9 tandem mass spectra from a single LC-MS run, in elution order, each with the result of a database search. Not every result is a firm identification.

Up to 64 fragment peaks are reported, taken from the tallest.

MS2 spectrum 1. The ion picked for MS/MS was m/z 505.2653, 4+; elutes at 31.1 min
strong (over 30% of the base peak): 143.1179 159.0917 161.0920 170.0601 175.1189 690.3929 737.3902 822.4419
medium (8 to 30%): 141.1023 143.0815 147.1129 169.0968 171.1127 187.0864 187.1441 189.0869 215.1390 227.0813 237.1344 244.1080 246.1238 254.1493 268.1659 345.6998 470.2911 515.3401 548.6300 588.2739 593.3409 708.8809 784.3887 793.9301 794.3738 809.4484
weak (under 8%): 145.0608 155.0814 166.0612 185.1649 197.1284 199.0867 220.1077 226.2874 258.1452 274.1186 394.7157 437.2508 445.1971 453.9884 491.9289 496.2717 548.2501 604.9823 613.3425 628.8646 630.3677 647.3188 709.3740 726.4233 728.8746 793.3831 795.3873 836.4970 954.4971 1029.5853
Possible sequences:
1) TSWGLGC[+57.0215]ARPNKPGVYVR 99%
Chemical formula: C89H140N28O24S | Precursor error: +0.2 ppm | Matched intensity: 60%
Fragment assignments: 175.1189 is y1, 437.2508 is y3, 593.3409 is y5, 690.3929 is y6, 345.6998 is y6^2, 1029.5853 is y9, 628.8646 is y11^2, 708.8809 is y12^2, 737.3902 is y13^2, 491.9289 is y13^3, 793.9301 is y14^2, 822.4419 is y15^2, 548.6300 is y15^3, 189.0869 is b2, 728.8746 is y13-17^2, 161.0920 is a2, 143.1179 is internal GL-28, 155.0814 is internal PG, 171.1127 is internal GL, 244.1080 is internal WG, 246.1238 is internal SW-28, 254.1493 is internal PGV, 274.1186 is internal SW, 445.1971 is internal GC[+57.0215]AR, 159.0917 is Imm-W

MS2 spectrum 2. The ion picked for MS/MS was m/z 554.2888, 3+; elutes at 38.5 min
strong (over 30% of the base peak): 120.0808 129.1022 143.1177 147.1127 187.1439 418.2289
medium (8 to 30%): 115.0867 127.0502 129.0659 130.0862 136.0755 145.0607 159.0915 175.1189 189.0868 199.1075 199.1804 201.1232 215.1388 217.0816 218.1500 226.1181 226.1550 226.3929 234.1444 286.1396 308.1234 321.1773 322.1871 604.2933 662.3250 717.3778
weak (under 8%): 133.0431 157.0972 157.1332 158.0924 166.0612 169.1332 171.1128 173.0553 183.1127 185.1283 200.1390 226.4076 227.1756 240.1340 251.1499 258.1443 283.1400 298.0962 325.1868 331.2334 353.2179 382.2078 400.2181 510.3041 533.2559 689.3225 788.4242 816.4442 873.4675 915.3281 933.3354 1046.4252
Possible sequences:
1) [+57.0215]-DYKPQVGVIADPSSK 85%
Chemical formula: C73H117N19O25 | Precursor error: -1.3 ppm | Matched intensity: 45%
Fragment assignments: 147.1127 is y1, 234.1444 is y2, 321.1773 is y3, 418.2289 is y4, 533.2559 is y5, 604.2933 is y6, 717.3778 is y7, 816.4442 is y8, 873.4675 is y9, 173.0553 is b1, 689.3225 is b5, 129.1022 is y1-18, 130.0862 is y1-17, 400.2181 is y4-18, 662.3250 is b12-17^2, 145.0607 is a1, 308.1234 is a2, 325.1868 is internal PQV, 382.2078 is internal PQVG, 136.0755 is Imm-Y

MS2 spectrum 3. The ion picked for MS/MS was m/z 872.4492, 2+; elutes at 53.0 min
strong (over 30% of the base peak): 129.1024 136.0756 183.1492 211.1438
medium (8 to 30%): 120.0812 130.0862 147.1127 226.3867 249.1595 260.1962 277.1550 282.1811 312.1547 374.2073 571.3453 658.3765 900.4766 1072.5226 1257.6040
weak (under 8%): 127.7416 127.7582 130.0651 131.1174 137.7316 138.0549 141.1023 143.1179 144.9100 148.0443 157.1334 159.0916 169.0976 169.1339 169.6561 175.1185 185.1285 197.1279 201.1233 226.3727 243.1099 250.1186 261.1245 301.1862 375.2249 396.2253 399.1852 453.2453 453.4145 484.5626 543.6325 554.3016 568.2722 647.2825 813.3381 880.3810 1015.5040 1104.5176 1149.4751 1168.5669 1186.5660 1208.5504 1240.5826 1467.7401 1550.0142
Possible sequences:
1) LYPIANGN[+0.9840]NQSPVDIK 95%
Chemical formula: C77H122N20O26 | Precursor error: -0.0 ppm | Matched intensity: 80%
Fragment assignments: 147.1127 is y1, 260.1962 is y2, 375.2249 is y3, 571.3453 is y5, 658.3765 is y6, 900.4766 is y8, 1015.5040 is y9, 1072.5226 is y10, 1186.5660 is y11, 1257.6040 is y12, 1467.7401 is y14, 277.1550 is b2, 374.2073 is b3, 129.1024 is y1-18, 130.0862 is y1-17, 1168.5669 is y11-18, 1240.5826 is y12-17, 249.1595 is a2, 157.1334 is internal IA-28, 169.1339 is internal PV-28, 183.1492 is internal PI-28, 185.1285 is internal IA, 197.1279 is internal PV, 211.1438 is internal PI, 243.1099 is internal NQ, 261.1245 is internal YP, 282.1811 is internal PIA, 312.1547 is internal PVD, 396.2253 is internal PIAN, 399.1852 is internal SPVD, 453.2453 is internal PIANG, 568.2722 is internal PIANGN[+0.9840], 136.0756 is Imm-Y

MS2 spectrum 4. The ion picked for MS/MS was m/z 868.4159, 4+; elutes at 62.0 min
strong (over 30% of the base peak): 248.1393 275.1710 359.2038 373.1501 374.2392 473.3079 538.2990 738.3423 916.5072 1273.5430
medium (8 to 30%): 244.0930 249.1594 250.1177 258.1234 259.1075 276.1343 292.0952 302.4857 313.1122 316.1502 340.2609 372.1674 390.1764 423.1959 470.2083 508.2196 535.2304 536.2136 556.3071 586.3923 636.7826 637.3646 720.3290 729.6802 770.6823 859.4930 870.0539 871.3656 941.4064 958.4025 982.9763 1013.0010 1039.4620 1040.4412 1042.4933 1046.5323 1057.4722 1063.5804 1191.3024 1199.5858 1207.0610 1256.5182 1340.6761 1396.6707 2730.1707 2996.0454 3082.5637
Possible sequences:
1) QFNYPHTSVTDVTQNNFHNYFGGSEIVVAGK 90%
Chemical formula: C156H224N42O49 | Precursor error: +0.5 ppm | Matched intensity: 58%
Fragment assignments: 275.1710 is y3, 374.2392 is y4, 473.3079 is y5, 586.3923 is y6, 859.4930 is y9, 916.5072 is y10, 1063.5804 is y11, 1340.6761 is y13, 276.1343 is b2, 390.1764 is b3, 258.1234 is b2-18, 259.1075 is b2-17, 372.1674 is b3-18, 373.1501 is b3-17, 535.2304 is b4-18, 536.2136 is b4-17, 871.3656 is b7-17, 958.4025 is b8-17, 1057.4722 is b9-17, 1273.5430 is b11-17, 636.7826 is b11-18^2, 248.1393 is a2, 316.1502 is internal VTD, 423.1959 is internal PHTS

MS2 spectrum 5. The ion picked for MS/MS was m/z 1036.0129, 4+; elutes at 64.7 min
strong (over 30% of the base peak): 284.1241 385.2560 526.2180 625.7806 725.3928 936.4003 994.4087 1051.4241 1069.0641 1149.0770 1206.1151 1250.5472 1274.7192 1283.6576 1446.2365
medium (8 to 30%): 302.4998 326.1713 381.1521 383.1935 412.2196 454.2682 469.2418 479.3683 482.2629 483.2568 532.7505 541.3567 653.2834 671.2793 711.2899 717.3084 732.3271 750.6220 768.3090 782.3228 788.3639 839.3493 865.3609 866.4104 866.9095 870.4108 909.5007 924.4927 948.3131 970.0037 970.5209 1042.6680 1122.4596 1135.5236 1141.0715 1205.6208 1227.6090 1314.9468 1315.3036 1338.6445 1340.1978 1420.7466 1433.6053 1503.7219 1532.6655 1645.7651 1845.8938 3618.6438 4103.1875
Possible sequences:
1) KAPDAGGC[+57.0215]LH[+57.0215]ADPDLGVLC[+57.0215]PTGC[+57.0215]QLQEALLQQERPIR 40%
Fragment assignments: 385.2560 is y3, 541.3567 is y4, 970.0037 is y16^2, 1069.0641 is y18^2, 1149.0770 is y19^2, 1205.6208 is y20^2, 1283.6576 is y22^2, 1340.1978 is y23^2, 1446.2365 is y25^2, 412.2196 is b4, 483.2568 is b5, 870.4108 is b9, 532.7505 is b10^2, 1135.5236 is b11, 1250.5472 is b12, 625.7806 is b12^2, 788.3639 is b15^2, 866.4104 is b17^2, 909.5007 is y7-17, 284.1241 is internal APD, 326.1713 is internal PDL, 381.1521 is internal H[+57.0215]AD, 383.1935 is internal PDLG, 482.2629 is internal PDLGV, 866.9095 is b17^2 M+1, 1206.1151 is y20^2 M+1

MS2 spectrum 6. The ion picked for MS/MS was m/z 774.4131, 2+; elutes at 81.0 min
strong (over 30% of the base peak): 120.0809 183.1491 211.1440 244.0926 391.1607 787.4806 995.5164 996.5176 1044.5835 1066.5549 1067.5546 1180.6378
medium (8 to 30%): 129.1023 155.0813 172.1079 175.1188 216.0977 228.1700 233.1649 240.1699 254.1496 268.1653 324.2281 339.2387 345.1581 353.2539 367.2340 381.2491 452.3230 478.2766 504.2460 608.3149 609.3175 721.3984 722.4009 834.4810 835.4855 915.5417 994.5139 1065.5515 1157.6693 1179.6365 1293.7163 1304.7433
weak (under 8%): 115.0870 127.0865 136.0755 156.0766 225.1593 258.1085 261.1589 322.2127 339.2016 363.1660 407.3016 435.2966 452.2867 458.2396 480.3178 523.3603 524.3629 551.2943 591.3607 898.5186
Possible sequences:
1) [+57.0215]-ADFLEQPVLGFVR 70%
Fragment assignments: 175.1188 is y1, 478.2766 is y4, 591.3607 is y5, 787.4806 is y7, 915.5417 is y8, 1044.5835 is y9, 1157.6693 is y10, 1304.7433 is y11, 244.0926 is b2, 391.1607 is b3, 504.2460 is b4, 898.5186 is y8-17, 216.0977 is a2, 363.1660 is a3, 367.2340 is internal PVLG, 120.0809 is Imm-F

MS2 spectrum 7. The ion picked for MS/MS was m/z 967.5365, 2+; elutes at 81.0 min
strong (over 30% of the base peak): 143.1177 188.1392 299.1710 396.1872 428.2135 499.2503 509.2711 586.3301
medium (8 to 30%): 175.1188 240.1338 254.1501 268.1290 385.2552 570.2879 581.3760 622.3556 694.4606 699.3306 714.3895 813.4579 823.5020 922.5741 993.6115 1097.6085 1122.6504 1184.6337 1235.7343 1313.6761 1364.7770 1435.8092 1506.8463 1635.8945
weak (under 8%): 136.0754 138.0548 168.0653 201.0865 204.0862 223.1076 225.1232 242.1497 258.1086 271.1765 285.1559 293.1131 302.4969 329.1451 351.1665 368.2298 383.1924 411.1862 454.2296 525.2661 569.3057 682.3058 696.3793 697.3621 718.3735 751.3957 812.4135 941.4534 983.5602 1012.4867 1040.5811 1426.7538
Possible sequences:
1) [+57.0215]-LQEAAELEAVELPVPIR 70%
Fragment assignments: 175.1188 is y1, 385.2552 is y3, 581.3760 is y5, 694.4606 is y6, 823.5020 is y7, 922.5741 is y8, 993.6115 is y9, 1122.6504 is y10, 1235.7343 is y11, 1364.7770 is y12, 1435.8092 is y13, 1506.8463 is y14, 1635.8945 is y15, 299.1710 is b2, 428.2135 is b3, 499.2503 is b4, 570.2879 is b5, 699.3306 is b6, 812.4135 is b7, 941.4534 is b8, 1012.4867 is b9, 368.2298 is y3-17, 411.1862 is b3-17, 682.3058 is b6-17, 143.1177 is a1, 271.1765 is a2, 201.0865 is internal EA, 258.1086 is internal QE, 329.1451 is internal QEA

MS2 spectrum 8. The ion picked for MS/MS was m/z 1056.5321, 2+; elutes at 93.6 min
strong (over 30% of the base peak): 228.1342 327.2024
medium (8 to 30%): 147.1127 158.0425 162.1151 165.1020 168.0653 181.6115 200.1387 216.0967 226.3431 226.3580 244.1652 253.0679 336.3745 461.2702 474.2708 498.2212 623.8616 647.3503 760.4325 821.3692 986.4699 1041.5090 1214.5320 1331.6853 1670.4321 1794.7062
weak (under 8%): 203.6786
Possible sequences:
1) [+57.0215]-LGVFC[+57.0215]FSQENIIWSNLK 75%
Fragment assignments: 147.1127 is y1, 461.2702 is y4, 647.3503 is y5, 760.4325 is y6, 1331.6853 is y11, 228.1342 is b2, 327.2024 is b3, 474.2708 is b4, 200.1387 is a2, 216.0967 is internal SQ

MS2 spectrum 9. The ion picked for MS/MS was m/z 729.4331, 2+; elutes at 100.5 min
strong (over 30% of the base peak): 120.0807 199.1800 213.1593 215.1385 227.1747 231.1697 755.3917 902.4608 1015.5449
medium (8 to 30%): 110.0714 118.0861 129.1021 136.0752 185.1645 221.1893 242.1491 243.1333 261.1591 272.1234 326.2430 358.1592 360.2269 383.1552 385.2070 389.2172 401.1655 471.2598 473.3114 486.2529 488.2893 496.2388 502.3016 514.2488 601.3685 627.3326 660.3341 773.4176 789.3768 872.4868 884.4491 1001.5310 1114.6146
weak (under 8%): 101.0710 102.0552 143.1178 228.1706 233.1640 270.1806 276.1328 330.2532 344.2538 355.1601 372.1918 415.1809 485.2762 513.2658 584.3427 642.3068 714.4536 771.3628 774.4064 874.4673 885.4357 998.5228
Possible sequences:
1) IEDGVLQFLVLLV 99%
Chemical formula: C70H116N14O19 | Precursor error: -1.7 ppm | Matched intensity: 78%
Fragment assignments: 118.0861 is y1, 231.1697 is y2, 344.2538 is y3, 243.1333 is b2, 358.1592 is b3, 415.1809 is b4, 514.2488 is b5, 627.3326 is b6, 755.3917 is b7, 902.4608 is b8, 1015.5449 is b9, 1114.6146 is b10, 213.1593 is y2-18, 326.2430 is y3-18, 496.2388 is b5-18, 884.4491 is b8-18, 885.4357 is b8-17, 998.5228 is b9-17, 215.1385 is a2, 486.2529 is a5, 874.4673 is a8, 199.1800 is internal LL-28, 227.1747 is internal LL, 233.1640 is internal FL-28, 242.1491 is internal LQ, 261.1591 is internal FL, 270.1806 is internal GVL, 272.1234 is internal DGV, 276.1328 is internal QF, 360.2269 is internal FLV, 385.2070 is internal DGVL, 389.2172 is internal LQF, 401.1655 is internal EDGV, 473.3114 is internal FLVL, 488.2893 is internal VLQF, 502.3016 is internal LQFL, 101.0710 is Imm-Q, 102.0552 is Imm-E, 120.0807 is Imm-F

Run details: Sample: Homo sapiens. Conditions of this sample: material: Achilles tendon biopsy; clinical group: acute Achilles tendon rupture; method: C18 nanoLC, Q Exactive HF, data-dependent HCD. Proteolytic enzyme: trypsin. Fragmented using HCD.